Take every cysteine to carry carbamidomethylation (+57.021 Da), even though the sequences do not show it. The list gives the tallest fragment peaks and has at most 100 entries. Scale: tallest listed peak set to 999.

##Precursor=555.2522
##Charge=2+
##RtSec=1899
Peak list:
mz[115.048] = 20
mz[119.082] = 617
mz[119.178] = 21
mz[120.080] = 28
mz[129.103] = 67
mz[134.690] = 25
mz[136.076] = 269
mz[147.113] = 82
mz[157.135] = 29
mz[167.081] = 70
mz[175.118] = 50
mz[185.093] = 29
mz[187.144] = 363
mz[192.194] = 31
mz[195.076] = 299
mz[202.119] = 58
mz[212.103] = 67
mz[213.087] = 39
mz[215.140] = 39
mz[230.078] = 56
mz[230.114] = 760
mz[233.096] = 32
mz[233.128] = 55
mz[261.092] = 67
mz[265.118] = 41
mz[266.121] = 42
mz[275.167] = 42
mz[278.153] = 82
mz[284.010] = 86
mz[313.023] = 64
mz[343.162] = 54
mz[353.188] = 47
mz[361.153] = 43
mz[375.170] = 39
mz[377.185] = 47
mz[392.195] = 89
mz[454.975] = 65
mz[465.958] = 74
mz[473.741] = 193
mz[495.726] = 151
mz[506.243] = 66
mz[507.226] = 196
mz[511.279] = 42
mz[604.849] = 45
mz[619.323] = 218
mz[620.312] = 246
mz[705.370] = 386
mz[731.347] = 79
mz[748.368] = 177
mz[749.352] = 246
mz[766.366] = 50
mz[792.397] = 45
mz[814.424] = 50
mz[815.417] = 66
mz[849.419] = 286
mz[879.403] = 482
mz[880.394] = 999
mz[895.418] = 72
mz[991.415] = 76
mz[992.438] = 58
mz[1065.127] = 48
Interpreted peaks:
147.11: y1
278.15: y2
392.20: y3
507.23: y4
620.31: y5
749.35: y6
880.39: y7
230.11: b2
361.15: b3
129.10: y1-H2O
375.17: y3-NH3
731.35: y6-H2O
991.42: y8-NH3
495.73: y8-H2O²⁺
212.10: b2-H2O
213.09: b2-NH3
202.12: a2
343.16: int. LN(+0.98)N
Leading candidate: TQMELN(+0.98)NMK (98%)
PTMs: deamidation on N6
Elemental formula: C44H76N12O17S2
Calculated monoisotopic mass: 1108.4893 Da
Precursor error: +0.5 ppm
Bonds covered: 7 of 8
From protein: Translin-associated factor X-interacting protein 1 (TSNAXIP1, Q2TAA8)
Location: 241-249
Protein's organism: Homo sapiens
Order not fixed by the main ion series: T1-Q2

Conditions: The sample comes from Homo sapiens. The peptides come from proteins digested with trypsin. Fragmentation used: HCD.